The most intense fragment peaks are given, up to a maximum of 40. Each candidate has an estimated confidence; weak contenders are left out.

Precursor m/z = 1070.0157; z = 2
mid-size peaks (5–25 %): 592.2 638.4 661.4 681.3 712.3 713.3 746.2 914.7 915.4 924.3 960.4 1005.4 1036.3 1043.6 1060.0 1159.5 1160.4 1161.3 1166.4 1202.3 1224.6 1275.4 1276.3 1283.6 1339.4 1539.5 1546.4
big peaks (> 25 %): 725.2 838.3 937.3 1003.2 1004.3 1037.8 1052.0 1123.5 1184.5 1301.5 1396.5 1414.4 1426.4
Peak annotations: 725.2 y6; 838.3 y7; 937.3 y8; 1036.3 y9; 1123.5 y10; 1224.6 y11; 1339.4 y12; 1426.4 y13; 1539.5 y14; 713.3 b6; 915.4 b8; 1202.3 b11; 1301.5 b12; 1414.4 b13; 1184.5 b11-H2O; 1283.6 b12-H2O; 1396.5 b13-H2O
Match: E[+14.0157]LQSQISDTSVVLSM[+15.9949]DNSR (70%)
Neutral mass: 2138.017 Da

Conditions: Material from Homo sapiens was analysed. Sample conditions: strain: MCF-7; material: cells; extract: immunoprecipitate, in-gel trypsin digest. Protease used: trypsin. Fragment tolerance: 0.5 m/z.